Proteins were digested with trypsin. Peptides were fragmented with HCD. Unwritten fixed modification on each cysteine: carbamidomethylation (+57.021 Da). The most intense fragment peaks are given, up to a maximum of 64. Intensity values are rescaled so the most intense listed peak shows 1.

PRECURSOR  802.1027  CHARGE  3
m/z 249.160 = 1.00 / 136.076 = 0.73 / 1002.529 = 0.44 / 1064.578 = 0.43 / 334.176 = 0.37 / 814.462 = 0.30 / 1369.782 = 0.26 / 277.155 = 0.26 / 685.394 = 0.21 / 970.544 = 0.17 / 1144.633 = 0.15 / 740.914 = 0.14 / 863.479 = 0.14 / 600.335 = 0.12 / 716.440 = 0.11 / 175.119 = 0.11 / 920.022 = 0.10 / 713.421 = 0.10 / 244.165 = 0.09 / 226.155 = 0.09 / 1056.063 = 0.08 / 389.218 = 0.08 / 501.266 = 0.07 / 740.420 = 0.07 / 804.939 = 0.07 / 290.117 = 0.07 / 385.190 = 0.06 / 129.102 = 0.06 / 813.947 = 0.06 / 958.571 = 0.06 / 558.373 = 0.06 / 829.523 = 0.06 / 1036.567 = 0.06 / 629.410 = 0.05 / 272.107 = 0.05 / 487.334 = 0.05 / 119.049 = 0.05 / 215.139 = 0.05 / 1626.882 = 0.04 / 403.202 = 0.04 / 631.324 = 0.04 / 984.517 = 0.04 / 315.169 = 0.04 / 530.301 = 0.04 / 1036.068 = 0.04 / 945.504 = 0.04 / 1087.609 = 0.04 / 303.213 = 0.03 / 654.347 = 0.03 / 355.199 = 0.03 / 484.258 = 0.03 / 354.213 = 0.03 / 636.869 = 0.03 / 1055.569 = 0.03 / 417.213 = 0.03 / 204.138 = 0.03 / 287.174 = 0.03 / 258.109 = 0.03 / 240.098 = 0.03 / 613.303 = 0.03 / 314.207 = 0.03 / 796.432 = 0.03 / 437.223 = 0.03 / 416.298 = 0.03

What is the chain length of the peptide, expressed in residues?
Peptide length = 22 residues.

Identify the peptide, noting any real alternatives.
- YLGMTLVEQPKGEELSAAAIKR (prob. 0.99)

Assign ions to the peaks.
imm(Y) 136.076, y1 175.119, TL internal 215.139, PK internal 226.155, EQ-H2O internal 240.098, a2 249.160, EQ internal 258.109, GMT-H2O internal 272.107, b2 277.155, GMT internal 290.117, y2 303.213, TLV internal 314.207, b3 334.176, QPK internal 354.213, LGMT internal 403.202, y3 416.298, y4 487.334, y5 558.373, y6 629.410, y12(2+) 636.869, PKGEEL internal 654.347, y13(2+) 685.394, y7 716.440, y14-H2O(2+) 740.420, y14-NH3(2+) 740.914, parent-NH3(3+) 796.432, y15-H2O(2+) 804.939, y15(2+) 813.947, y8 829.523, y16(2+) 863.479, y17(2+) 920.022, y9 958.571, y18(2+) 970.544, y19(2+) 1036.068, y19(2+) 13C 1036.567, y20-H2O(2+) 1055.569, y20-NH3(2+) 1056.063, y20(2+) 1064.578, y10 1087.609, y11 1144.633, y13 1369.782, y15 1626.882

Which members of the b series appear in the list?
b2 and b3.

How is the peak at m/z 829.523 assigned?
mz=829.523; ion=y8; description=the last 8 residues (LSAAAIKR), charge 1+

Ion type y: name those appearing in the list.
y1, y2, y3, y4, y5, y6, y7, y8, y9, y10, y11, y12, y13, y15, y16, y17, y18, y19 and y20.

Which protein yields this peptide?
Low density lipoprotein receptor adapter protein 1 (LDLRAP1, Q5SW96), residues 52 to 73.